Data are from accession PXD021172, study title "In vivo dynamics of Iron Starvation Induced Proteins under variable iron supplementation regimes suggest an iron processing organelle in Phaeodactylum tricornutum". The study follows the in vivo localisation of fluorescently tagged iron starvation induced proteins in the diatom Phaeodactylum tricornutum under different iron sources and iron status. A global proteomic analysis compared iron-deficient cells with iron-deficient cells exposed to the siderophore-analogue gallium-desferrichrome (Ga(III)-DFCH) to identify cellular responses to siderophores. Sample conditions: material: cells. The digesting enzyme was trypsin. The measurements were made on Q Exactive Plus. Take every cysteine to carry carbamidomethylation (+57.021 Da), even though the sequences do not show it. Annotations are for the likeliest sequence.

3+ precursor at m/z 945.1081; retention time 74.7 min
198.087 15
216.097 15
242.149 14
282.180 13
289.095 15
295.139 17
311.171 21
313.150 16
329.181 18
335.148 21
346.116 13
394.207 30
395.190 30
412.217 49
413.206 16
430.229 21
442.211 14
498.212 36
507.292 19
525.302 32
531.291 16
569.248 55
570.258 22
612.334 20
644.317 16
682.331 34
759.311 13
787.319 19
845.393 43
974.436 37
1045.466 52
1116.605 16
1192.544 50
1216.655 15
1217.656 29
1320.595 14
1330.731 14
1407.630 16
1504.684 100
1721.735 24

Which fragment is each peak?
335.15 y2
498.21 y3
569.25 y4
682.33 y5
845.39 y6
974.44 y7
1045.47 y8
1192.54 y9
1320.60 y10
1407.63 y11
1504.68 y12
1721.74 y14
216.10 b2
329.18 b3
430.23 b4
198.09 b2-H2O
311.17 b3-H2O
412.22 b4-H2O
413.21 b4-NH3
525.30 b5-H2O
282.18 int IPA
289.10 int CQ
295.14 int PSQ-H2O
313.15 int PSQ
346.12 int CQG
442.21 int PALC

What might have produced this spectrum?
QSITIPALCQGCPSQFAEYLAYCR (confidence 99%)

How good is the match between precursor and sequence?
We calculate m/z 945.1084, so the error is -0.3 ppm.